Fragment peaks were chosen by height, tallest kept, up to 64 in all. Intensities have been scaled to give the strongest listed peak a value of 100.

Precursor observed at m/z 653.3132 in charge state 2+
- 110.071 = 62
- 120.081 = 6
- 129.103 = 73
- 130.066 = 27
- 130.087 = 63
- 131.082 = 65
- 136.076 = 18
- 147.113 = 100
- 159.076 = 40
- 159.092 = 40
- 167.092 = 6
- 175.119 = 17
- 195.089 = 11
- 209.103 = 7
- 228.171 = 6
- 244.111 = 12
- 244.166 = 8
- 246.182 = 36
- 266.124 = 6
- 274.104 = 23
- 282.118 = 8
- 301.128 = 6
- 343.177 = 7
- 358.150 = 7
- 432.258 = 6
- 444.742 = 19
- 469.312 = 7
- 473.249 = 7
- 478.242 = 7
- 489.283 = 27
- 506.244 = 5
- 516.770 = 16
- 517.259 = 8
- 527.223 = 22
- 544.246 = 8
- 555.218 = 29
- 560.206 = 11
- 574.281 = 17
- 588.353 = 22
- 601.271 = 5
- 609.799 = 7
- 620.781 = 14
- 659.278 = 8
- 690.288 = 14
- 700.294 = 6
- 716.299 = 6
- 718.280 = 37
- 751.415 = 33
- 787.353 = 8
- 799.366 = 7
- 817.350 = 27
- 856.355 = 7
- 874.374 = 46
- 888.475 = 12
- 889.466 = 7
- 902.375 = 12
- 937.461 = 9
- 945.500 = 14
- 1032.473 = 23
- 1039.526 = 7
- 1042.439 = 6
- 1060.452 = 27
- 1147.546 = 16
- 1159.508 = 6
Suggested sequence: SADSGHYVGWVK [99%]
Modified residues: none; Monoisotopic mass: 1304.6149 Da; Residues the ladder does not order: none
Assigned peaks: 110.071: H immonium, 129.103: y_1-H2O, 130.087: y_1-NH3, 131.082: a_2, 136.076: Y immonium, 147.113: y_1, 159.076: b_2, 159.092: W immonium, 167.092: internal GH-CO, 195.089: internal GH, 228.171: y_2-H2O, 246.182: y_2, 274.104: b_3, 282.118: internal SGH, 301.128: internal HY, 343.177: internal VGW, 358.150: internal GHY, 432.258: y_3, 444.742: y_7++, 473.249: y_8++, 489.283: y_4, 506.244: internal YVGW, 516.770: y_9++, 527.223: a_6, 555.218: b_6, 574.281: y_10++, 588.353: y_5, 609.799: y_11++, 690.288: a_7, 718.280: b_7, 751.415: y_6, 817.350: b_8, 856.355: b_9-H2O, 874.374: b_9, 888.475: y_7, 945.500: y_8, 1042.439: b_10-H2O, 1060.452: b_10, 1147.546: y_10

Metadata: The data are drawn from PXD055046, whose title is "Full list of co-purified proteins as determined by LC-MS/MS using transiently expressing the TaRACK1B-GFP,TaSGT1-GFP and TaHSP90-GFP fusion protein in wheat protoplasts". Origin (species): Triticum aestivum. Sample details: material: protoplasts; genotype: transient expression of TaSGT1-GFP; treatment: bait TaSGT1-GFP; time: 16 h after transfection; extract: immunoprecipitation eluate. Cleaved with trypsin. Fragmentation: HCD.